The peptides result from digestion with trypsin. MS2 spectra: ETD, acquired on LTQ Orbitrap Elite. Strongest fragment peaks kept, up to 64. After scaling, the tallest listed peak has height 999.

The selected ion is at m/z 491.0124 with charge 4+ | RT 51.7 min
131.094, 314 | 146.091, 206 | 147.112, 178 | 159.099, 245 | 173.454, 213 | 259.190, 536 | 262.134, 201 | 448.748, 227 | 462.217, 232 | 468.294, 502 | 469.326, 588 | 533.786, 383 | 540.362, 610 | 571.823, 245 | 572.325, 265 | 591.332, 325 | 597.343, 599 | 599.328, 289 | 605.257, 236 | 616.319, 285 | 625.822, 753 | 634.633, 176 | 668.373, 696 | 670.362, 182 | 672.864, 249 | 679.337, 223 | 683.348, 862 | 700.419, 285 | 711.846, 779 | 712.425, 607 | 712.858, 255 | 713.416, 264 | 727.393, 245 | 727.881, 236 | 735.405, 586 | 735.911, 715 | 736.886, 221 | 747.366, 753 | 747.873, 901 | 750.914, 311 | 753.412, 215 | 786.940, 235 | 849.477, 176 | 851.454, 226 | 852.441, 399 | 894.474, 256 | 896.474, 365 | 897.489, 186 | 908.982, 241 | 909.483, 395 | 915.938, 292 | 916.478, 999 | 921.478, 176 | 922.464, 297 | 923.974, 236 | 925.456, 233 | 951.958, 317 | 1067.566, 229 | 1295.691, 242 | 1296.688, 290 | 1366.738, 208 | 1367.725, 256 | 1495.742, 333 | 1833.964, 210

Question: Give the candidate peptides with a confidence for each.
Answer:
1. QKPPEAEVQPEDGALPKK - very strong

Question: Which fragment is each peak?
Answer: c17++ (916.478) | z14++ (747.873) | c13++ (711.846) | c11++ (625.822) | c14++ (747.366) | c6 (668.373) | z5 (540.362) | c5 (597.343) | z4 (469.326) | z2 (259.190) | c4 (468.294) | c16++ (852.441) | z17++ 13C (909.483) | z10++ (533.786) | c8 (896.474) | z1 (131.094) | z12+H 13C (1296.688) | z7+H (713.416) | z12+H (1295.691) | z17++ (908.982) | c8++ (448.748) | c1 (146.091) | y1 (147.112)

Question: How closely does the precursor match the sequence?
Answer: By calculation the m/z is 491.0139, which means an error of -3.1 ppm.